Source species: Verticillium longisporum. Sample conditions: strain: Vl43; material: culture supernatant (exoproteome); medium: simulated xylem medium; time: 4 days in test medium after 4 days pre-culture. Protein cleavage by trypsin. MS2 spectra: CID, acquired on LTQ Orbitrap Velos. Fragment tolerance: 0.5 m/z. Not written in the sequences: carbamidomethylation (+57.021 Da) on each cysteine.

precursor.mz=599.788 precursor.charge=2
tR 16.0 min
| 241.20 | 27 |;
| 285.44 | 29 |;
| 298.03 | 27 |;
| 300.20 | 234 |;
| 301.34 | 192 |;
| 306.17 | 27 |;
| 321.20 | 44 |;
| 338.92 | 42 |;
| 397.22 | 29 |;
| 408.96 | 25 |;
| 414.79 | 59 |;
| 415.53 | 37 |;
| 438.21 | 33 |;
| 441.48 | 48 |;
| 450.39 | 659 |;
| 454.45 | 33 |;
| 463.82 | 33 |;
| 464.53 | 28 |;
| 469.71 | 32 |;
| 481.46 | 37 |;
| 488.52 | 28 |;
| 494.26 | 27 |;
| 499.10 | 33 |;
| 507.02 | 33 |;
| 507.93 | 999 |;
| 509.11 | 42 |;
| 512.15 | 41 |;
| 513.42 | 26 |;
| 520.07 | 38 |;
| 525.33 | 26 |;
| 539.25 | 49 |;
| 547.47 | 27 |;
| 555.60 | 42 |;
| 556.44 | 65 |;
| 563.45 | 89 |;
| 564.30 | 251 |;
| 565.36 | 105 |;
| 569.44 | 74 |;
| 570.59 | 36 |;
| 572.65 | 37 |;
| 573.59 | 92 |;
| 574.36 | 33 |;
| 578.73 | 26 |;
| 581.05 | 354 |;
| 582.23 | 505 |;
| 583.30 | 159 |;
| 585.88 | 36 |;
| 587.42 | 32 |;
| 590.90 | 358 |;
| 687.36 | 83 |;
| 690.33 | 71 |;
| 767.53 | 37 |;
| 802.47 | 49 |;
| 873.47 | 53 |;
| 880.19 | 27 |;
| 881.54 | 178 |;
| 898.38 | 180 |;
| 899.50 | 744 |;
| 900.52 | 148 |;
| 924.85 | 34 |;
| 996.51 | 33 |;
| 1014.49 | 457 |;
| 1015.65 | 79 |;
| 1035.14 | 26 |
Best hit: AIDPDGNTNPGK
Confidence: confident, 99%
Mods: none | Molecular formula: C49H79N15O20 | Bonds covered: 6 of 11 | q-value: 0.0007 | Measured neutral mass: 1197.561 Da | Termini: one end was not made by the enzyme
Fragment ions: 507.93 is y10++ | 899.50 is y9 | 450.39 is y9++ | 1014.49 is y10 | 590.90 is prec-H2O++ | 564.30 is y11++ | 300.20 is b3 | 898.38 is b9 | 881.54 is y9-H2O or b9-NH3 | 900.52 is y9 M+1 | 687.36 is y7 | 1015.65 is y10 M+1 | 802.47 is y8 | 996.51 is y10-H2O | 494.26 is b5-H2O